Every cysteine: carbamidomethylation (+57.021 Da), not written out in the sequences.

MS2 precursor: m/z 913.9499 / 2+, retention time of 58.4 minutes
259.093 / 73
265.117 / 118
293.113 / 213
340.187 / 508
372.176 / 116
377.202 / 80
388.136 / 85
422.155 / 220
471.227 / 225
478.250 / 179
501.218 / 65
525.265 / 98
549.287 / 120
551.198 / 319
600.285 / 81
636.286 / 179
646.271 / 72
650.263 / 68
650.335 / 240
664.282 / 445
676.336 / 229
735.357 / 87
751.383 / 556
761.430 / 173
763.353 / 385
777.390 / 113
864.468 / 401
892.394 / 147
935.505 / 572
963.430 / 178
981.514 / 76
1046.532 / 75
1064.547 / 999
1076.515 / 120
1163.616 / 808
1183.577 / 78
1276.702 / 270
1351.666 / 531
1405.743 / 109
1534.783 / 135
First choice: YEEELVEAITTATTEK
Conf.: 0.99
Explained intensity: 77%
Bonds covered: 12 of 15
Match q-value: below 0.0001
Residues the ladder does not order: Y1-E2, T14-K16
Assigned peaks: y3 (377.20) | y4 (478.25) | y5 (549.29) | y6 (650.34) | y7 (751.38) | y8 (864.47) | y9 (935.51) | y10 (1064.55) | y11 (1163.62) | y12 (1276.70) | y13 (1405.74) | y14 (1534.78) | b2 (293.11) | b3 (422.16) | b4 (551.20) | b5 (664.28) | b6 (763.35) | b7 (892.39) | b8 (963.43) | b9 (1076.52) | y10-H2O (1046.53) | b5-H2O (646.27) | a2 (265.12) | a5 (636.29) | a6 (735.36) | int EE (259.09) | int EEL (372.18) | int EEE (388.14) | int EEEL (501.22)

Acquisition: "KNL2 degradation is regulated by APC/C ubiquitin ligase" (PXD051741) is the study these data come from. The sample comes from Arabidopsis thaliana. GS-tagged KNL2 was affinity-purified on IgG magnetic beads from PSB-D cell extracts, separated by SDS-PAGE, and the gel lanes were sliced and digested in-gel with trypsin. Peptides were run on a C18 nanoLC coupled to a maXis plus UHR-QTOF with DDA and CID. Sample conditions: extract: IgG bead affinity purification, in-gel tryptic digest. Proteolysis was carried out with trypsin. Run on maXis.